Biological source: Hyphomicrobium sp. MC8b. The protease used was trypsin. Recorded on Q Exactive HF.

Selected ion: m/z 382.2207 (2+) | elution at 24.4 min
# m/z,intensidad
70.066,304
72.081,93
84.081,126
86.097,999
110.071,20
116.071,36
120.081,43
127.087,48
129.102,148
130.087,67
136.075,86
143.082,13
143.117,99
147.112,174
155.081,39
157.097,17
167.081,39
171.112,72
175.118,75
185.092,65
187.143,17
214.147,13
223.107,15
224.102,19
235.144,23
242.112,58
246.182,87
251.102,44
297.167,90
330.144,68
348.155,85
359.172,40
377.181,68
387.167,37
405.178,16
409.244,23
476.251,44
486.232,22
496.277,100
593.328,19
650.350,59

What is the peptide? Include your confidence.
LGPSYVK [99%]

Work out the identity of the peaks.
immonium L/I (86.097) | immonium P (70.066) | y1 (147.112) | y1-H2O (129.102) | immonium K-NH3 (84.081) | y4 (496.277) | a2 (143.117) | immonium V (72.081) | y5^2 (297.167) | y2 (246.182) | immonium Y (136.075) | internal PSY (348.155) | b2 (171.112) | internal PSY-H2O (330.144) | y1-NH3 (130.087) | internal PS (185.092) | y6 (650.350) | internal GPS (242.112) | internal GP-CO (127.087) | internal SY (251.102) | internal GP (155.081) | internal PS-H2O (167.081) | y3 (409.244) | y5 (593.328) | internal GPS-H2O (224.102) | internal PS-CO (157.097) | internal GPSY (405.178) | internal SY-CO (223.107)